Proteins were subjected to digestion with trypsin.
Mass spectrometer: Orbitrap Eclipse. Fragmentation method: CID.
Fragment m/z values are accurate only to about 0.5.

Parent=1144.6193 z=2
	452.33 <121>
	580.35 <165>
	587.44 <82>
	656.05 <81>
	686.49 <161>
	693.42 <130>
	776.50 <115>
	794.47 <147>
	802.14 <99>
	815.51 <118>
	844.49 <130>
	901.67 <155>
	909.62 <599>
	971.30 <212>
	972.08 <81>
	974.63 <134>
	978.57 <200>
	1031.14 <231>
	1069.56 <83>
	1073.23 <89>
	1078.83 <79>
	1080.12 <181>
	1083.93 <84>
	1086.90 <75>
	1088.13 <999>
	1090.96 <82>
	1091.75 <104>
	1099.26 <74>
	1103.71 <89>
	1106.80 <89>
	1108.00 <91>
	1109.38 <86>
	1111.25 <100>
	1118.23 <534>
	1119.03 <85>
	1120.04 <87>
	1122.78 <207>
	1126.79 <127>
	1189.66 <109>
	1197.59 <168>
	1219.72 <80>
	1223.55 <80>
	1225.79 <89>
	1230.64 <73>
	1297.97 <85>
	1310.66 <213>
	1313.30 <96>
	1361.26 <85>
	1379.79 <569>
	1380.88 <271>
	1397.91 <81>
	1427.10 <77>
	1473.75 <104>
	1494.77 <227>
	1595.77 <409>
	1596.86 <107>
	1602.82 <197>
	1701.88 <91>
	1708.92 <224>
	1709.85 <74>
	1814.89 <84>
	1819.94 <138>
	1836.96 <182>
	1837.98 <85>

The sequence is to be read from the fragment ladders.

Precursor m/z 1144.6193 at 2+ works out to 2287.224 Da neutral mass.

Reading the y ions from the C-terminus, with water plus a proton (19.018) as the start:
y 587.44: +568.42 = an unassigned stretch
y 686.49: +99.05 = V
y 815.51: +129.02 = E
y 978.57: +163.06 = Y
y 1091.75: +113.18 = L/I
y 1219.72: +127.97 = Q
y 1379.79: +160.07 = C(+57.02)
y 1494.77: +114.98 = D
y 1595.77: +101.00 = T
y 1708.92: +113.15 = L/I
y 1836.96: +128.04 = Q
Between the last y ion and the whole peptide (MH+): 451.27 = F with the terminal +304.21

b series | from N-terminus | start H+ (1.007):
b1 452.33: +451.32 = F with the terminal +304.21
b2 580.35: +128.02 = Q
b3 693.42: +113.07 = L/I
b4 794.47: +101.05 = T
b5 909.62: +115.15 = D
b6 1069.56: +159.94 = C(+57.02)
b7 1197.59: +128.03 = Q
b8 1310.66: +113.07 = L/I
b9 1473.75: +163.09 = Y
b10 1602.82: +129.07 = E
b11 1701.88: +99.06 = V
b12 1814.89: +113.01 = L/I
What is left from the last b ion to MH+ less water: 455.33 = an unassigned stretch

Reading, N- to C-terminus: [TMTpro]-FQLTDC[Carbamidomethyl]QLYEVL[455.33] (unresolved stretches are given as masses). Any L could be I.

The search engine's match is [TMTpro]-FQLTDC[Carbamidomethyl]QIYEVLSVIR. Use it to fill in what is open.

455.33 = SVIR (calculated 455.286)
Peptide mass: 2287.221 Da (calculated).

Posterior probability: 99%
Annotated peaks: 909.62 b5; 1379.79 y11; 1595.77 y13; 1380.88 y11 isotope; 1494.77 y12; 1708.92 y14; 1310.66 b8; 978.57 y8; 1602.82 b10; 1836.96 y15; 1197.59 b7; 580.35 b2; 686.49 y6; 794.47 b4; 1819.94 y15-NH3; 693.42 b3; 452.33 b1; 815.51 y7; 776.50 b4-H2O; 1596.86 y13 isotope; 1091.75 y9; 1473.75 b9; 1701.88 b11; 1837.98 y15 isotope; 1814.89 b12; 1069.56 b6; 587.44 y5; 1219.72 y10; 1709.85 y14 isotope